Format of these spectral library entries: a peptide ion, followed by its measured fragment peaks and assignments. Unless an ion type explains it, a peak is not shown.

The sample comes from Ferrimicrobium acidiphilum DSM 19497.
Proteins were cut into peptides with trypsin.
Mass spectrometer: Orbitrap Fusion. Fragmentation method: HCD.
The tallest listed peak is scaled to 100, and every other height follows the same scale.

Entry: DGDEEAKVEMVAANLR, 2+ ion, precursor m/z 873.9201
417.1226	8 <b4>;
473.2785	9 <y4>;
544.3220	25 <y5>;
546.1713	22 <b5>;
565.8207	16 <y10(2+)>;
599.1898	8 <b6-H2O>;
601.3354	22 <y11(2+)>;
617.2055	25 <b6>;
643.3889	16 <y6>;
665.8610	12 <y12(2+)>;
730.3821	35 <y13(2+)>;
774.4304	29 <y7>;
787.8925	10 <y14(2+)>;
816.4085	72 <y15(2+)>;
826.3641	10 <b8-H2O>;
844.3652	35 <b8>;
864.9205	29 <precursor-H2O(2+)>;
865.4094	47 <precursor-NH3(2+)>;
903.4723	76 <y8>;
973.4127	20 <b9>;
1002.5423	100 <y9>;
1130.6324	48 <y10>;
1201.6735	33 <y11>
How sure: 99%